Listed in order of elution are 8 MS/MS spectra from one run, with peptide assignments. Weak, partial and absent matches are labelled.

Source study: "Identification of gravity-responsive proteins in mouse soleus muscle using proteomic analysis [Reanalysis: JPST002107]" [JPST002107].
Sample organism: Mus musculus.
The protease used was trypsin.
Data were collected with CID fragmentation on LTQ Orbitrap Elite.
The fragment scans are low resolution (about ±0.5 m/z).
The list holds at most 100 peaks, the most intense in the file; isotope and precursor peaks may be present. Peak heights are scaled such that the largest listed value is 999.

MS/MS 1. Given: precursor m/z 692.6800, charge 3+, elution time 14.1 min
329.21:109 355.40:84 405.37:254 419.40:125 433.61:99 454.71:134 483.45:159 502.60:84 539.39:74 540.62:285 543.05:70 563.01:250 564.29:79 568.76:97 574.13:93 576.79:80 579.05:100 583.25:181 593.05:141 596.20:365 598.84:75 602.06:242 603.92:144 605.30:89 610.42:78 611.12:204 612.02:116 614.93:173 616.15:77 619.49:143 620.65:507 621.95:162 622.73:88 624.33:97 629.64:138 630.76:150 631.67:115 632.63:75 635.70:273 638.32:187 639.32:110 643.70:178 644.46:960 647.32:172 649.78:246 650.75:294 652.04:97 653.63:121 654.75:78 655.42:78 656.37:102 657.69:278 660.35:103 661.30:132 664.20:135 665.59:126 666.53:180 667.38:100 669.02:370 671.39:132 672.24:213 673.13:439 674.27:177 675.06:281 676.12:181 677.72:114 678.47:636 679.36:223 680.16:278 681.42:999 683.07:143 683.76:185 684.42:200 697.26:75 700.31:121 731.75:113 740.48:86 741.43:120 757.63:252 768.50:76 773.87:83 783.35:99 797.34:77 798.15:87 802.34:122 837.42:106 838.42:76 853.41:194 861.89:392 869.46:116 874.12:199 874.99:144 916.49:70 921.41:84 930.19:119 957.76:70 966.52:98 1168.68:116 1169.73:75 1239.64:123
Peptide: (+43.01)-ERPHHHAGNQTTALQHAK 0.75
Fragment ions: 355.40: y3; 596.20: y5; 768.50: y7; 869.46: y8; 1168.68: y11; 1239.64: y12; 757.63: y14++; 329.21: b2; 700.31: b5; 837.42: b6; 419.40: b6++; 797.34: b14++; 861.89: b15++; 930.19: b16++; 644.46: b17+++; 483.45: y4 or b8++; 620.65: y12++ or b16+++; 1169.73: y11 iso1

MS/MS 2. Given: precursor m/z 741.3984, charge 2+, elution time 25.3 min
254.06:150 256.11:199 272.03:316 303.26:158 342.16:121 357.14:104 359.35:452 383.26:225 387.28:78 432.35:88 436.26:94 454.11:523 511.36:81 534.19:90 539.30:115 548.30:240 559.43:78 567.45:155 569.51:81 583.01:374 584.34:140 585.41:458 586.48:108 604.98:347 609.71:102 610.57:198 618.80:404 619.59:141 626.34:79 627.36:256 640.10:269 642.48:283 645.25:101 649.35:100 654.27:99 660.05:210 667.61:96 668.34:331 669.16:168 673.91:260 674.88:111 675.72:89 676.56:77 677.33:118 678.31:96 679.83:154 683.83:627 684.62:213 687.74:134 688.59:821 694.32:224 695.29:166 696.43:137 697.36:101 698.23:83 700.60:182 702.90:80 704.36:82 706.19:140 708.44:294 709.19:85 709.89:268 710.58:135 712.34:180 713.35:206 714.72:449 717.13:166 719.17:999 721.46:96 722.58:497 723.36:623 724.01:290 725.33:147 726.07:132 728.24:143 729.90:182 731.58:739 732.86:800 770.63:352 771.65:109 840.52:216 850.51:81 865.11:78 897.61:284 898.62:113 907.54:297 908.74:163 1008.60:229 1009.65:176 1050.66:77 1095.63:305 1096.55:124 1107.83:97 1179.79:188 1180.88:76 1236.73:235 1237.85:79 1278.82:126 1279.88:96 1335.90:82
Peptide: DSALSTHK(+57.02)PIEVK 0.55 or DSALSTHKPIE(+57.02)VK 0.20
Localization is not certain.
Fragment ions under the best match: 585.41: y5; 770.63: y6; 907.54: y7; 1008.60: y8; 1095.63: y9; 604.98: y10++; 683.83: y12++; 387.28: b4; 712.34: b7; 897.61: b8; 1236.73: b11; 618.80: b11++; 668.34: b12++; 256.11: b3-H2O; 694.32: b7-H2O; 732.86: prec-H2O++; 586.48: y5 iso1; 771.65: y6 iso1; 898.62: b8 iso1; 908.74: y7 iso1; 1009.65: y8 iso1; 1096.55: y9 iso1; 1237.85: b11 iso1

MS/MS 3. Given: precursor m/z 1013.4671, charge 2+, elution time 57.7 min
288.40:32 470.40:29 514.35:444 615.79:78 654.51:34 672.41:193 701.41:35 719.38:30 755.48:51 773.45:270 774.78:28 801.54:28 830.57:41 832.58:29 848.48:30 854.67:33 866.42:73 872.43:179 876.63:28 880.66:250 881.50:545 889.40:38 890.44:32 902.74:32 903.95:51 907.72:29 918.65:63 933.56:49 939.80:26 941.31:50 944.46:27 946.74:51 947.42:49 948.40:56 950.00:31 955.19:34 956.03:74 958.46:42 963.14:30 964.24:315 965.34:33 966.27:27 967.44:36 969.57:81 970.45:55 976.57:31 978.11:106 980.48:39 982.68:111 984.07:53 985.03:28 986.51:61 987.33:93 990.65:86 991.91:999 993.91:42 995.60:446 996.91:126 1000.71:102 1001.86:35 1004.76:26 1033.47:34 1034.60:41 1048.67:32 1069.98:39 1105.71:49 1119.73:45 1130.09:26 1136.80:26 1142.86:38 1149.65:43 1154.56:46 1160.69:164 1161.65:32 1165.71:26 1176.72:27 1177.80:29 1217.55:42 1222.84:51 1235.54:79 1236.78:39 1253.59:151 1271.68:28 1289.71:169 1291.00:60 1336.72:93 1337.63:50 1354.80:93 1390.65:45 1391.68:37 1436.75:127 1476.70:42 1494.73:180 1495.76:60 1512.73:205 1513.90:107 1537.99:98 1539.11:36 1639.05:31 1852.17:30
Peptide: N(+0.98)GQSTTFEC(+57.02)QVTGTPEIR 0.98
Fragment ions: 288.40: y2; 514.35: y4; 672.41: y6; 773.45: y7; 872.43: y8; 1000.71: y9; 1160.69: y10; 1289.71: y11; 1436.75: y12; 1537.99: y13; 956.03: y17++; 866.42: b8; 1154.56: b10; 1253.59: b11; 1354.80: b12; 1512.73: b14; 654.51: y6-H2O; 755.48: y7-H2O; 982.68: y9-H2O; 1271.68: y11-H2O; 719.38: b7-H2O; 848.48: b8-H2O; 1235.54: b11-H2O; 1336.72: b12-H2O; 1494.73: b14-H2O; 1001.86: y9 iso1; 1161.65: y10 iso1; 1513.90: b14 iso1; 1539.11: y13 iso1

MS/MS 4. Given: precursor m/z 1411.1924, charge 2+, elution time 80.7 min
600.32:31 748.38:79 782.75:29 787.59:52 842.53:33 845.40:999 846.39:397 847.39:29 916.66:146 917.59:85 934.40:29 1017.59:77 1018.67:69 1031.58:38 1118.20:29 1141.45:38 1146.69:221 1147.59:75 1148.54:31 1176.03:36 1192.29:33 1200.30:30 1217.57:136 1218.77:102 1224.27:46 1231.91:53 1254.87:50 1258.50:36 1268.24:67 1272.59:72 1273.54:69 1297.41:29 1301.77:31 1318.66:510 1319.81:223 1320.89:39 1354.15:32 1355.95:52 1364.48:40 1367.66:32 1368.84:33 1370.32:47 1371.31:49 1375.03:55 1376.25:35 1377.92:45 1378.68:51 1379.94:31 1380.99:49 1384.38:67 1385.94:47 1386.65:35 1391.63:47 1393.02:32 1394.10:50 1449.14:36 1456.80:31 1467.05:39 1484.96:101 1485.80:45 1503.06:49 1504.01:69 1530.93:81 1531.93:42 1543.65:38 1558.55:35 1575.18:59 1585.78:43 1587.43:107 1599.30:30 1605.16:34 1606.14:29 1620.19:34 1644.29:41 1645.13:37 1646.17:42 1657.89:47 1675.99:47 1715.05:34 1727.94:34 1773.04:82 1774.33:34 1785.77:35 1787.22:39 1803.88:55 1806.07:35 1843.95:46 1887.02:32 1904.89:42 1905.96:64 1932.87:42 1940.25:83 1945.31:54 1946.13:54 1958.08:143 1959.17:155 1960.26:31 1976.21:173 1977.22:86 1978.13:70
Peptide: ATN(+0.98)GSGQATSTAELLVTAETAPPNFSQR picked at isotope +1 0.85 or ATNGSGQ(+0.98)ATSTAELLVTAETAPPNFSQR picked at isotope +1 0.05
Fragment ions under the best match: 748.38: y6; 845.40: y7; 916.66: y8; 1017.59: y9; 1146.69: y10; 1217.57: y11; 1318.66: y12; 1530.93: y14; 1773.04: y16; 1843.95: y17; 1803.88: b19; 1904.89: b20; 1976.21: b21; 1301.77: y12-NH3; 600.32: b7-NH3; 1031.58: b12-NH3; 1272.59: b14-H2O; 1386.65: b15-NH3; 1484.96: b16-H2O; 1585.78: b17-H2O; 1657.89: b18-NH3; 1887.02: b20-H2O; 1958.08: b21-H2O; 846.39: y7 iso1; 917.59: y8 iso1; 1147.59: y10 iso1; 1218.77: y11 iso1; 1319.81: y12 iso1; 1531.93: y14 iso1; 1959.17: b21-H2O iso1; 1977.22: b21 iso1

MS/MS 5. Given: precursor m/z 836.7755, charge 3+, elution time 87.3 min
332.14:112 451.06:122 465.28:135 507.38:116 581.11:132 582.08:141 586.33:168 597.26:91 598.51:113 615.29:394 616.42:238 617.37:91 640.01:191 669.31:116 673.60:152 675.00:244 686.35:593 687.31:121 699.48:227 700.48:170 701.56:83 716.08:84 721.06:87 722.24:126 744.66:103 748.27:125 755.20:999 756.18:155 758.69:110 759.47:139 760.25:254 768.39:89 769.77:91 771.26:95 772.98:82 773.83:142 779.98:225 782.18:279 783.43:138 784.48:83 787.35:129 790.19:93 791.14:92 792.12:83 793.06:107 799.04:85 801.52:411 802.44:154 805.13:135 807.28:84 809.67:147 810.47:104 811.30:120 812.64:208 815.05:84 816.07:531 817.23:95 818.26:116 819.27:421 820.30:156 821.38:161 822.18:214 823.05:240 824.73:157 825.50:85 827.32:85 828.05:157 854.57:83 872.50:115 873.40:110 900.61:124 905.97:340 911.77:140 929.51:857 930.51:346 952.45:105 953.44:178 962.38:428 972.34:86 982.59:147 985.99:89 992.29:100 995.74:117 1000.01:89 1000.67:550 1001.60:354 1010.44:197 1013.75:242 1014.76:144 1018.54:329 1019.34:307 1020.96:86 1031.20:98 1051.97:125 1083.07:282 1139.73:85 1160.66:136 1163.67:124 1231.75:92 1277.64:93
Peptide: (+57.02)-SSLKLLSNLFANYAGADAPADKGK 0.40 or SSLK(+57.02)LLSNLFANYAGADAPADKGK 0.25
Localization is not certain.
Fragment ions under the best match: 332.14: y3; 615.29: y6; 686.35: y7; 801.52: y8; 872.50: y9; 929.51: y10; 1000.67: y11; 1163.67: y12; 1277.64: y13; 675.00: y14++; 805.13: y16++; 962.38: y19++; 1018.54: y20++; 586.33: b5; 699.48: b6; 900.61: b8; 1013.75: b9; 507.38: b9++; 1160.66: b10; 581.11: b10++; 1231.75: b11; 673.60: b12++; 755.20: b13++; 819.27: b15++; 854.57: b16++ or y9-H2O; 687.31: y7 iso1; 802.44: y8 iso1; 930.51: y10 iso1; 1001.60: y11 iso1; 1014.76: b9 iso1

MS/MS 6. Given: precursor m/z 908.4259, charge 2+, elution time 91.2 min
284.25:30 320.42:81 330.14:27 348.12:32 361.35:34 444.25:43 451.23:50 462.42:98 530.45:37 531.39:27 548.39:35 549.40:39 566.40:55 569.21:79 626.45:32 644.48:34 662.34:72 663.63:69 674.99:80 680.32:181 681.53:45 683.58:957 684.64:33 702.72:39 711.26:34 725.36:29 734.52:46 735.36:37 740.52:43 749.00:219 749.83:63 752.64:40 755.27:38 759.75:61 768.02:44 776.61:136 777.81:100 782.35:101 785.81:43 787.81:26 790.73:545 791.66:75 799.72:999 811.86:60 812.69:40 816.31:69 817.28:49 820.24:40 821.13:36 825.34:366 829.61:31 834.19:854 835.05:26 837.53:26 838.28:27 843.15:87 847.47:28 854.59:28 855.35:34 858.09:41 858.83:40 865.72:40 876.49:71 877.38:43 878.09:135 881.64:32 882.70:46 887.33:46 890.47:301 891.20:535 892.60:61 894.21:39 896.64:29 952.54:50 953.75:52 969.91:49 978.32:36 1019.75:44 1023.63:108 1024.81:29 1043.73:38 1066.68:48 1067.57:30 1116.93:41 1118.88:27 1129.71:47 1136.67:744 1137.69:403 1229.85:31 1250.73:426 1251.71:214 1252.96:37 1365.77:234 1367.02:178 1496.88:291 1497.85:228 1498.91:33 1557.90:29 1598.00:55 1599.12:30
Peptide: (+57.02)-AISEELDHALNDMTSI 0.35 or AISEELDH(+57.02)ALNDMTSI 0.25
Localization is not certain.
Fragment ions under the best match: 320.42: y3; 566.40: y5; 680.32: y6; 952.54: b8; 1023.63: b9; 1136.67: b10; 1250.73: b11; 1365.77: b12; 683.58: b12++; 1496.88: b13; 749.00: b13++; 799.72: b14++; 843.15: b15++; 548.39: y5-H2O; 776.61: y7-NH3; 847.47: y8-NH3; 834.19: b15-H2O++; 1024.81: b9 iso1; 1137.69: b10 iso1; 1251.71: b11 iso1; 1497.85: b13 iso1

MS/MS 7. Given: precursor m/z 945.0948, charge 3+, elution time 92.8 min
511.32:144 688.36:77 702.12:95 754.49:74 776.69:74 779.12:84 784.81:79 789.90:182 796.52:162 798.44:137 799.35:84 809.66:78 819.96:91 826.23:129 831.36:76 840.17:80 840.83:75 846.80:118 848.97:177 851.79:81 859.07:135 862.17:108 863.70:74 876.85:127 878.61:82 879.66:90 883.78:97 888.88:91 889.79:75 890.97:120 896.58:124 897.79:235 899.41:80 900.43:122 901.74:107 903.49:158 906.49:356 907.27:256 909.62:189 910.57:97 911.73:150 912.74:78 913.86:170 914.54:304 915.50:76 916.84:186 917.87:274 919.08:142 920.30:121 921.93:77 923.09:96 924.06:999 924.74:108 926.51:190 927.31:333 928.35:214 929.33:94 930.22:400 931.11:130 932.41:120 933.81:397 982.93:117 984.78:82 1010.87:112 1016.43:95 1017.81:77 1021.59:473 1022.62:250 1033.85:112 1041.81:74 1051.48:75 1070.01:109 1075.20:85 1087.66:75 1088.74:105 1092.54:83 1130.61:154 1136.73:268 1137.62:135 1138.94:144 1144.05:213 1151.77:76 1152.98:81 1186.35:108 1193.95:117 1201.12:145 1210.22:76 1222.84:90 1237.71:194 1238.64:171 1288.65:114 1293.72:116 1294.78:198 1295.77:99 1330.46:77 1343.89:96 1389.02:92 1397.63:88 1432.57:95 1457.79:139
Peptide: LDWSHNFTNM(+15.99)LGYTDPQFTELMR picked at isotope +1 0.85
Fragment ions: 796.52: y6; 1021.59: y8; 1136.73: y9; 1237.71: y10; 1457.79: y12; 900.43: b7; 688.36: b11++; 798.44: b13++; 848.97: b14++; 906.49: b15++; 1092.54: b18++; 1087.66: a9; 1022.62: y8 iso1; 1137.62: y9 iso1; 1238.64: y10 iso1

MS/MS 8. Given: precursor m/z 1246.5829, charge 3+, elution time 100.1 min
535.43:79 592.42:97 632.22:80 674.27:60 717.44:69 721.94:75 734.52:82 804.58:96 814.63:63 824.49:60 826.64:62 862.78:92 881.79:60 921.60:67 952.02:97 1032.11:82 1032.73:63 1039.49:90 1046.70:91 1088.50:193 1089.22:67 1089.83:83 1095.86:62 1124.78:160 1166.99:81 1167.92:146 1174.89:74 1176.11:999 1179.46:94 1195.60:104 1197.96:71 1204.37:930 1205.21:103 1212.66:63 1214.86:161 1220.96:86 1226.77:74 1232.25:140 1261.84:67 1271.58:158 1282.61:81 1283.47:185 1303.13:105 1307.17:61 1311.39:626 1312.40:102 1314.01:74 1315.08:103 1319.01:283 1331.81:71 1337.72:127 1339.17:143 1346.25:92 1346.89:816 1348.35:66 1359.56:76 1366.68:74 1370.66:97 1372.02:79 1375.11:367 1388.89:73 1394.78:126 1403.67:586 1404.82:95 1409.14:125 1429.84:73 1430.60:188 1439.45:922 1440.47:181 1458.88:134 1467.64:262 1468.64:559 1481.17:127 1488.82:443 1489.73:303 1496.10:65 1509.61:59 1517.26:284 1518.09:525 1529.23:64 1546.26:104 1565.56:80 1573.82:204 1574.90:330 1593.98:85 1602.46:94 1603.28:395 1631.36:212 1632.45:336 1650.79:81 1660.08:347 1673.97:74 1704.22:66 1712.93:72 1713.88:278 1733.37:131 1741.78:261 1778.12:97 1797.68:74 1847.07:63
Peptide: AGQYDGLVELATIC(+57.02)ALC(+57.02)NDSSLDFNETK(+57.02)GVYEK 0.30 or AGQYDGLVELATIC(+57.02)ALC(+57.02)NDSSLDFNE(+57.02)TKGVYEK 0.20 or AGQYDGLVELATIC(+57.02)ALC(+57.02)NDSSLDFNETKGVYE(+57.02)K 0.10 or AGQYDGLVELATIC(+57.02)ALC(+57.02)ND(+57.02)SSLDFNETKGVYEK 0.05
Localization is not certain.
Fragment ions under the best match: 1271.58: y10; 1673.97: y14; 952.02: y16++; 1032.11: y17++; 1088.50: y18++; 1204.37: y20++; 1311.39: y22++; 1346.89: y23++; 1467.64: y25++; 1517.26: y26++; 1573.82: y27++; 1602.46: y28++; 1660.08: y29++; 1741.78: y30++; 592.42: b6; 804.58: b8; 1046.70: b10; 1331.81: b13; 1337.72: y23-H2O++; 1458.88: y25-H2O++